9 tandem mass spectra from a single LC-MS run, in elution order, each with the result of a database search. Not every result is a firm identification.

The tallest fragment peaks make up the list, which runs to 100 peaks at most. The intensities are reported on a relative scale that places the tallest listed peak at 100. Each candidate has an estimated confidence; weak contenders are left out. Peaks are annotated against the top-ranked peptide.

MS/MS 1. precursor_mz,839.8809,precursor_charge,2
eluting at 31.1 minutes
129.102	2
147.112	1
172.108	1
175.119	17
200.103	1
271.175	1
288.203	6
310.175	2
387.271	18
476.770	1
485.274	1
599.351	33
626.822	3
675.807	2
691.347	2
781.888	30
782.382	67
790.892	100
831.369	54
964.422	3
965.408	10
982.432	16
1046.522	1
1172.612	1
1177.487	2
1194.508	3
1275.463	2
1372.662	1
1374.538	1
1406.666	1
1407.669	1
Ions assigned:
mz,ion
790.89,prec-H3PO4^2
831.37,prec-NH3^2
599.35,y5
387.27,y3
175.12,y1
982.43,b10-H3PO4
288.20,y2
1194.51,b12-H3PO4
626.82,y12-H3PO4^2
1275.46,b12-NH3
691.35,y13-H3PO4^2
675.81,y12^2
271.18,y2-NH3
1374.54,b13-NH3
485.27,y4-NH3
1407.67,b14-H3PO4 isotope
200.10,b2
1406.67,b14-H3PO4
476.77,y9-H3PO4^2
172.11,a2
Candidate sequences:
1. QAENGERAGS(ph)PDVLR, probability 0.98
PTMs: phosphorylation on S10
Theoretical neutral mass: 1677.7472 Da
Error: +0.0 ppm
Backbone bonds with an ion: 6 of 14
Measured neutral mass: 1677.747 Da
Residues whose order the peaks leave open: Q1-A2, N4-S10, P11-D12

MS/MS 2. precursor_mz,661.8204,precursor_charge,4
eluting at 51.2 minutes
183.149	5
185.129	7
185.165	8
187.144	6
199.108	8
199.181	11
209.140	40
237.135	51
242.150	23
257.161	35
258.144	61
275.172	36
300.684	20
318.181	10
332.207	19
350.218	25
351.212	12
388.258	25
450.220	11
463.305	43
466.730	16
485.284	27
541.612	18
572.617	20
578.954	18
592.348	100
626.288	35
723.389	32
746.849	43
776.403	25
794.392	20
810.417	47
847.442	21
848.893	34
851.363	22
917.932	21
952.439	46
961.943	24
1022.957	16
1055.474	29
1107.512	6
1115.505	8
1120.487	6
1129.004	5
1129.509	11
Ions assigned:
mz,ion
592.35,y5
258.14,y2-NH3
237.14,b2
810.42,y7
952.44,b17-H2O^2
463.31,b4
209.14,a2
275.17,y2
257.16,y2-H2O
723.39,y6
1055.47,b19^2
350.22,b3
388.26,y3
242.15,IQ internal
917.93,b16^2
300.68,b5^2
332.21,b3-H2O
1022.96,y18^2
351.21,b6^2
1129.51,b20^2 isotope
318.18,GFI internal
1120.49,b20-NH3^2
1129.00,b20^2
Candidate sequences:
1. HVLIHTGE(-h2o)RP(ox)FQCSQCSMGFIQK, probability 0.50
2. HVLIHTGE(-h2o)RPFQCSQCSM(ox)GFIQK, probability 0.15
3. HVLIHTGERPFQCS(-h2o)QCSM(ox)GFIQK, probability 0.15
The site of the modification is ambiguous.
Measured neutral mass: 2643.252 Da

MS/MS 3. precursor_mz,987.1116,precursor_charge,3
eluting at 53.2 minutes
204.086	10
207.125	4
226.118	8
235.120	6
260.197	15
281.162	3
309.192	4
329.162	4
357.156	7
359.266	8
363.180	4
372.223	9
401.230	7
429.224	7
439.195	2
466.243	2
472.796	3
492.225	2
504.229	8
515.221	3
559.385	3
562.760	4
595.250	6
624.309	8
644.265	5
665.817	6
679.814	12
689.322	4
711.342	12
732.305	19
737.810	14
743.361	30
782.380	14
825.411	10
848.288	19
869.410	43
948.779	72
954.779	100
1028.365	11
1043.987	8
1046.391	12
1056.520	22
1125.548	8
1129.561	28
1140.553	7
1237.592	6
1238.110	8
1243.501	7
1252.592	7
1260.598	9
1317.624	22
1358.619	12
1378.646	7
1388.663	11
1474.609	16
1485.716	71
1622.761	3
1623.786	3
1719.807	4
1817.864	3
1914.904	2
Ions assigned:
mz,ion
1485.72,y15
869.41,y9
743.36,y15^2
1129.56,y11
1317.62,y13
1056.52,y21^2
848.29,b8
1474.61,b14
782.38,y8
737.81,b14^2
1046.39,b10
711.34,y7
1388.66,y14
1260.60,y12
226.12,PQ internal
624.31,y6
504.23,PAGMF internal
357.16,PAGM internal
429.22,PPPH internal
1237.59,y24^2
235.12,HP internal
1719.81,y17
363.18,PQH internal
207.13,HP-CO internal
1622.76,y16
466.24,y4
Candidate sequences:
1. SGSSS(ph)PQHPTPPPHPAGMFISASGTYAGR, probability 0.50
2. S(ph)GSSSPQHPTPPPHPAGMFISASGTYAGR, probability 0.20
3. SGS(ph)SSPQHPTPPPHPAGMFISASGTYAGR, probability 0.15
4. SGSS(ph)SPQHPTPPPHPAGMFISASGTYAGR, probability 0.15
The site of the modification is ambiguous.
Measured neutral mass: 2958.313 Da

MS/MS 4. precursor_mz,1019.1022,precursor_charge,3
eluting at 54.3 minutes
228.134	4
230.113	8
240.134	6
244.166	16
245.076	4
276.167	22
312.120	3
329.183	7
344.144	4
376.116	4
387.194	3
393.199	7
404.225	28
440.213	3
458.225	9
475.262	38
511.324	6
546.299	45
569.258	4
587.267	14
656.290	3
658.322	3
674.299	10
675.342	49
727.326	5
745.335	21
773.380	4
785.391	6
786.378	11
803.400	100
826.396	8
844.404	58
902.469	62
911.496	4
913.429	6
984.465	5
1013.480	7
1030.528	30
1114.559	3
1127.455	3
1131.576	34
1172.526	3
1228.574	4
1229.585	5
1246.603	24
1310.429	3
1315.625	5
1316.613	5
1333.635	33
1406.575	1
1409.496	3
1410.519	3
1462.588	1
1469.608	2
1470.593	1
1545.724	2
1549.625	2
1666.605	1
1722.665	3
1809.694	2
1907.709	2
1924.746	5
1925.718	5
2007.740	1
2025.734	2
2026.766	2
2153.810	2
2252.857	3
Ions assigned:
mz,ion
803.40,y7
902.47,y8
844.40,b8
675.34,y6
546.30,y5
475.26,y4
1131.58,y10
1333.64,y12
1030.53,y9
404.23,y3
1246.60,y11
276.17,y2
745.34,b7
587.27,b5
786.38,y7-NH3
674.30,b6
458.23,b4
230.11,TQ internal
826.40,b8-H2O
329.18,b3
393.20,y7-H2O^2
785.39,y7-H2O
240.13,b2-H2O
1229.59,y11-NH3
1316.61,y12-NH3
727.33,b7-H2O
1315.63,y12-H2O
228.13,QV internal
569.26,b5-H2O
245.08,ED internal
344.14,VED internal
658.32,y6-NH3
1722.67,b16
440.21,b4-H2O
656.29,b6-H2O
1907.71,b18-NH3
1809.69,b17
Candidate sequences:
1. KEAEESAVCAVEDM(ox)E(-h2o)CSDTQVQEAAQTR, probability 0.30
2. KEAEESAVCAVE(-h2o)DM(ox)ECSDTQVQEAAQTR, probability 0.30
3. KEAEESAVCAVED(-h2o)M(ox)ECSDTQVQEAAQTR, probability 0.25
The site of the modification is ambiguous.
Measured neutral mass: 3054.285 Da

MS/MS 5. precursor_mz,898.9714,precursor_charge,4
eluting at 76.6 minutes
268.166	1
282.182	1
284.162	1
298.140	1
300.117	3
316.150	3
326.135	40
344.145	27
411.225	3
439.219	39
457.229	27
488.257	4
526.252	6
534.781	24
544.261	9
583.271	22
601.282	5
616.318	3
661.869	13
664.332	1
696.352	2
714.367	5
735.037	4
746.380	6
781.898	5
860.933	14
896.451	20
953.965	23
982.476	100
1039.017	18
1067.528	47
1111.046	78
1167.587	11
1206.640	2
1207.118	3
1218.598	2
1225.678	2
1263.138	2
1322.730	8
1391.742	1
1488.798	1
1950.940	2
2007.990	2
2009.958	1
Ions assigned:
mz,ion
534.78,y11^2
488.26,y5
616.32,y6
2007.99,b20
1950.94,b19
282.18,b3
Candidate sequences:
1. APLLGDGPR(me)APFNQEGQSTGPPPLIPGLGQQGAQGR, probability 0.20
2. APLLGDGPRAPFNQE(me)GQSTGPPPLIPGLGQQGAQGR, probability 0.05
3. APLLGD(me)GPRAPFNQEGQSTGPPPLIPGLGQQGAQGR, probability 0.05
The site of the modification is ambiguous.
Measured neutral mass: 3591.856 Da

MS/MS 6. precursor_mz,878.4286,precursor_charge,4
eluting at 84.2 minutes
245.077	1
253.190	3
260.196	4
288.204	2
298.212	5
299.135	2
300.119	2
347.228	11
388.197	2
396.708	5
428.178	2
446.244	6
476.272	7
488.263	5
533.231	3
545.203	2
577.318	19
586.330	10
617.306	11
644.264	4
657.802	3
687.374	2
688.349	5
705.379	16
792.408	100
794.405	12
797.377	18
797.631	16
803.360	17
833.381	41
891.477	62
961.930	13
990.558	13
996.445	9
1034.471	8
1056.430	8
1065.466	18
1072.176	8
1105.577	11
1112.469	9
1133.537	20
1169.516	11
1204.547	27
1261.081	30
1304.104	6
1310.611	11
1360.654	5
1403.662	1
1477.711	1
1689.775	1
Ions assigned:
mz,ion
792.41,y7
891.48,y8
1261.08,b22^2
577.32,y5
705.38,y6
347.23,y3
1105.58,y10
1310.61,b23^2
476.27,y4
446.24,y8^2
396.71,y7^2
688.35,y6-NH3
298.21,LLA internal
260.20,y2
388.20,y7-NH3^2
1403.66,b25^2
1477.71,y13
245.08,ED internal
Candidate sequences:
1. RM(ox)TVE(-h2o)TDYCLLLALPCGRDQEDVVSQTESLK, probability 0.10
2. RM(ox)TVETD(-h2o)YCLLLALPCGRDQEDVVSQTESLK, probability 0.10
3. RM(ox)T(-h2o)VETDYCLLLALPCGRDQEDVVSQTESLK, probability 0.05
4. RM(ox)TVET(-h2o)DYCLLLALPCGRDQEDVVSQTESLK, probability 0.05
The site of the modification is ambiguous.
Measured neutral mass: 3509.685 Da

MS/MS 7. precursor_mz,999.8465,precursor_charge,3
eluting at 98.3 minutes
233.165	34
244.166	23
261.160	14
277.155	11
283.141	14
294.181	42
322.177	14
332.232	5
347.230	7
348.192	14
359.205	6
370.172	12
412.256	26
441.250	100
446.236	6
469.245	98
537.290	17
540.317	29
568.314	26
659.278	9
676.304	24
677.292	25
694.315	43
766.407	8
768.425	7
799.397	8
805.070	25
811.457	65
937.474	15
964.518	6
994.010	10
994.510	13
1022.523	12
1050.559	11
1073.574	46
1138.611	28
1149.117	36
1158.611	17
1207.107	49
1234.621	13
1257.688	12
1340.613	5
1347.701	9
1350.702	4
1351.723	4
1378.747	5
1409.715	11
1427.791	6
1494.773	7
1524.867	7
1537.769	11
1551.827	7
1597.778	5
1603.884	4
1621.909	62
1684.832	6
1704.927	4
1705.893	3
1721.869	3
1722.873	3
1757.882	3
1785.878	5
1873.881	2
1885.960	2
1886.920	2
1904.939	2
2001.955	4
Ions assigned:
mz,ion
469.25,b4-NH3
811.46,y16^2
1621.91,y16
1207.11,y24^2
1073.57,y10
233.17,LF-CO internal
540.32,y5
412.26,y4
568.31,b5-NH3
244.17,y2
537.29,y10^2
937.47,b9-NH3
322.18,b3-NH3
261.16,LF internal
283.14,PAN internal
994.51,b10-NH3
1257.69,y12
370.17,PANS internal
1022.52,y20^2
994.01,y19^2
768.43,y7
1524.87,y15
1427.79,y14
1785.88,y17-NH3
1603.88,y16-H2O
1704.93,y17-H3PO4
Candidate sequences:
1. QPLFVPANSGPST(ph)PPGLALPHAEVQPAPK, probability 0.60
2. QPLFVPANSGPS(ph)TPPGLALPHAEVQPAPK, probability 0.30
The site of the modification is ambiguous.
Measured neutral mass: 2996.518 Da

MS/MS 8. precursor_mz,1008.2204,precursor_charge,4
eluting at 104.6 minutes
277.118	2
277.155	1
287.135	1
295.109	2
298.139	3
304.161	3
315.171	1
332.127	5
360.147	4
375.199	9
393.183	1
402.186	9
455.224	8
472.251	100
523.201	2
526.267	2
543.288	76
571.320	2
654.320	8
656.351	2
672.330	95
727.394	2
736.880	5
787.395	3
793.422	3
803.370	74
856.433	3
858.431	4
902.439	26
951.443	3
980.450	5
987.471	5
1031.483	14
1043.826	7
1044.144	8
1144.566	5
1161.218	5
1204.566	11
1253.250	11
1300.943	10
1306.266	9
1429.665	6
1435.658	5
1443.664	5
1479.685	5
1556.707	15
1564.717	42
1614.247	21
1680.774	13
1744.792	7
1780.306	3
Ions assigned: no ion series assigned
Candidate sequences: unknown
Measured neutral mass: 4028.852 Da

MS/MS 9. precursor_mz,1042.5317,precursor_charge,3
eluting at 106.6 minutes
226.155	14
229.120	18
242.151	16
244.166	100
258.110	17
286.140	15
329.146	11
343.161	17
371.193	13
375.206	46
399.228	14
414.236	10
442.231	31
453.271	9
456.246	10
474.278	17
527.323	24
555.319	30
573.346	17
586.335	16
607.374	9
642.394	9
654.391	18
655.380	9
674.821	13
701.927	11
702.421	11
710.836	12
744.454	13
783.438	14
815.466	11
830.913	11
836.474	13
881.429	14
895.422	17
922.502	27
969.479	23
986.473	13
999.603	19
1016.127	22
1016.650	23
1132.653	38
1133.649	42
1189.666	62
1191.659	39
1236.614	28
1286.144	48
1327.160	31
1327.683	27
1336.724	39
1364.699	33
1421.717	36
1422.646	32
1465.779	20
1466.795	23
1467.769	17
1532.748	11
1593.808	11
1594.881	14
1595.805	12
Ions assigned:
mz,ion
244.17,y2
1189.67,y11
1286.14,y23^2
375.21,y3
1133.65,y10 isotope
1336.72,y12
1132.65,y10
1421.72,y26^2
1327.16,y24-NH3^2
442.23,ALQE internal
555.32,b6
1236.61,y22^2
922.50,y8
527.32,a6
969.48,b10
1466.80,y13 isotope
1465.78,y13
229.12,ID internal
654.39,b7
474.28,y4
258.11,QE internal
573.35,y5
242.15,LQ internal
586.34,y11-H2O^2
286.14,IDG internal
399.23,b4
226.16,y2-H2O
783.44,b8
371.19,LQE internal
1593.81,y14
1532.75,b15
456.25,b5
655.38,y6-NH3
Candidate sequences:
1. GLIDGVVEADLVEALQEFGPISYVVVMPK plus a calcium ion in place of two protons (+37.947 Da), site not determined, probability 0.90
Measured neutral mass: 3124.573 Da

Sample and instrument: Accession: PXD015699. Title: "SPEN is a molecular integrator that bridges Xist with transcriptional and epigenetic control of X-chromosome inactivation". organism=Mus musculus. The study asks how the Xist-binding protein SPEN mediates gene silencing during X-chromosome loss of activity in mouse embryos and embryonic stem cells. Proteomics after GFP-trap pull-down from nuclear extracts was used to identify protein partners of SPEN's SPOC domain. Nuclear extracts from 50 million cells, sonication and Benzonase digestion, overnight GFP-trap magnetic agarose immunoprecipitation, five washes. Experimental condition: material: nuclear extract; extract: GFP-trap immunoprecipitate. The peptides result from digestion with trypsin. The measurements used Q Exactive HF-X as the mass spectrometer and HCD for fragmentation.